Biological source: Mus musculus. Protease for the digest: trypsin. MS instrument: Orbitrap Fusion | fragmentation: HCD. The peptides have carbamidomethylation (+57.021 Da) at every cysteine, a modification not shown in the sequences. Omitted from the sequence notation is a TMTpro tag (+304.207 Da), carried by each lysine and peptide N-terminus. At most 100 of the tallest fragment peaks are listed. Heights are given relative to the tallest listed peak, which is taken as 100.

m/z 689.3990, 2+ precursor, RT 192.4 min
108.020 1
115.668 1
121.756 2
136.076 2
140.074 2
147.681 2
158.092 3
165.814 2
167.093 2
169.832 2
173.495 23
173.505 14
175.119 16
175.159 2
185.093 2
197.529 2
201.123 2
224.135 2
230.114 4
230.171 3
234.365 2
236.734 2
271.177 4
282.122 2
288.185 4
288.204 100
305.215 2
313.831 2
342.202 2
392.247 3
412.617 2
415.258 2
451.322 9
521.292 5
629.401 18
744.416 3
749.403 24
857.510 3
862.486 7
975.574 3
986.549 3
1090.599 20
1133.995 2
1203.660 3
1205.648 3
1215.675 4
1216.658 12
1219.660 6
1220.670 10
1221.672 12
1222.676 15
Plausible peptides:
1. SEIDLLDIR, moderate
2. SELDLLDIR, very weak
Neutral mass: 1376.783 Da
Ion assignments (best match):
175.119 → y1
288.204 → y2
629.401 → y5
857.510 → y7
986.549 → y8
392.247 → b1
521.292 → b2
749.403 → b4
862.486 → b5
975.574 → b6
1090.599 → b7
158.092 → y1-NH3
271.177 → y2-NH3
342.202 → int(IDL)
305.215 → whole tag